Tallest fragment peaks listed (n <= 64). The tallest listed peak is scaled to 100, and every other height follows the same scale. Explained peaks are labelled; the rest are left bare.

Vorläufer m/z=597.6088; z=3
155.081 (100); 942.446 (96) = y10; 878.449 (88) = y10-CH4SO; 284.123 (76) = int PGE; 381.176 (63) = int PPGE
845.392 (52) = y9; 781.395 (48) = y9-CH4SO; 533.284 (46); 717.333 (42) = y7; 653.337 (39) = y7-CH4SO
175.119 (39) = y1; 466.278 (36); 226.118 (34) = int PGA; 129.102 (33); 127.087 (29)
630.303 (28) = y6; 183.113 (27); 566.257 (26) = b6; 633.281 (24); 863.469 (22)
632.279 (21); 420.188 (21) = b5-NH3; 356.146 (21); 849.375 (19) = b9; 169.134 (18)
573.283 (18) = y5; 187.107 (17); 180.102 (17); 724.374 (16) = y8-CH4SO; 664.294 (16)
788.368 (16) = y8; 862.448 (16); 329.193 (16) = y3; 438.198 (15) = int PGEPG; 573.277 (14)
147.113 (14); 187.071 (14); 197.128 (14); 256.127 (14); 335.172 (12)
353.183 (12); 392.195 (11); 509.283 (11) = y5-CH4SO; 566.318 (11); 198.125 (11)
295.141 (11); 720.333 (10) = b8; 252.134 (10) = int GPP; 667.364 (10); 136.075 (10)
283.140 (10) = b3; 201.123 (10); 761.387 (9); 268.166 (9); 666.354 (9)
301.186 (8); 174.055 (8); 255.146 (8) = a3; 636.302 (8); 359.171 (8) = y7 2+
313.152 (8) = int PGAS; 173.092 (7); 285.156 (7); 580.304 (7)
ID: QGPPGEPGEPGASGPM[Oxidation]GPR (confidence 0.80); or QGPPGEPGEPGASGP[Oxidation]MGPR (confidence 0.15)
These differ only in where the modification sits.
Observed mass: 1789.805 Da

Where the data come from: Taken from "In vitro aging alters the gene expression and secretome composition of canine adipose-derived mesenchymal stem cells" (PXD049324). Material from Canis lupus familiaris was analysed. Recorded for this sample: strain: adipose-derived mesenchymal stem cells; material: secretome (conditioned culture medium); health: healthy donor; medium: serum-free DMEM low glucose, 48 h; extract: TCA/deoxycholate protein precipitation, trypsin digest. Enzyme: trypsin. Data were collected on Q Exactive Plus.